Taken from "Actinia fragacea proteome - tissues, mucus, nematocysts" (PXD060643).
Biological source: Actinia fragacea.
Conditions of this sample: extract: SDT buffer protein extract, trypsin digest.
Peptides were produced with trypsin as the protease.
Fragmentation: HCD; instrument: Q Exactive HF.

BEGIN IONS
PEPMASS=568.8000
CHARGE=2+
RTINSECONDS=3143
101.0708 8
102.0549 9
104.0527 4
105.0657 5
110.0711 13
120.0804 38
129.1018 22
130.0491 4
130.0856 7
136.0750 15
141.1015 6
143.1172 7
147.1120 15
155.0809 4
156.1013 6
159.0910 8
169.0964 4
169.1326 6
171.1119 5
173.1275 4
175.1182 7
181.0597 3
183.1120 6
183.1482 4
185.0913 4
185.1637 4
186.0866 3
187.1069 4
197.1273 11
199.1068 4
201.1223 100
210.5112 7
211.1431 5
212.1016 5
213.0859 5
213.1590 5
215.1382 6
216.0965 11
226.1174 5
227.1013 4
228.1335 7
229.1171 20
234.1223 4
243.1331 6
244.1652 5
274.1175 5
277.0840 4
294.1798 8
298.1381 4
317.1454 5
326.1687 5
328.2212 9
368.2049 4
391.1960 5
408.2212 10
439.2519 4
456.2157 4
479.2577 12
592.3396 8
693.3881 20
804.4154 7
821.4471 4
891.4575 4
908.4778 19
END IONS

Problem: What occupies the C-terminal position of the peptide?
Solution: K, that is, lysine.

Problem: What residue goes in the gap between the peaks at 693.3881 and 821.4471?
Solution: The interval measures 128.0590 and matches glutamine (Q), residue mass 128.0586.

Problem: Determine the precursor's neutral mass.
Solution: The neutral mass is 1135.585 Da, from (m/z − 1.00728) × 2.

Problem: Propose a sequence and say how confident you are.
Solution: DISQTLANFK (0.99)

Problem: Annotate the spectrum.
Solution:
| m/z | ion |
|---|---|
| 101.07 | imm Q |
| 120.08 | imm F |
| 129.10 | y1-H2O |
| 130.09 | y1-NH3 |
| 147.11 | y1 |
| 186.09 | internal AN |
| 197.13 | internal TL-H2O |
| 201.12 | a2 |
| 215.14 | internal TL |
| 216.10 | internal SQ |
| 229.12 | b2 |
| 294.18 | y2 |
| 298.14 | b3-H2O |
| 317.15 | internal SQT |
| 391.20 | y3-NH3 |
| 408.22 | y3 |
| 479.26 | y4 |
| 592.34 | y5 |
| 693.39 | y6 |
| 804.42 | y7-NH3 |
| 821.45 | y7 |
| 891.46 | y8-NH3 |
| 908.48 | y8 |

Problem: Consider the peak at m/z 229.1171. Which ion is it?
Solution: m/z 229.1171 is labelled b2, which refers to the first 2 residues (DI), charge 1+.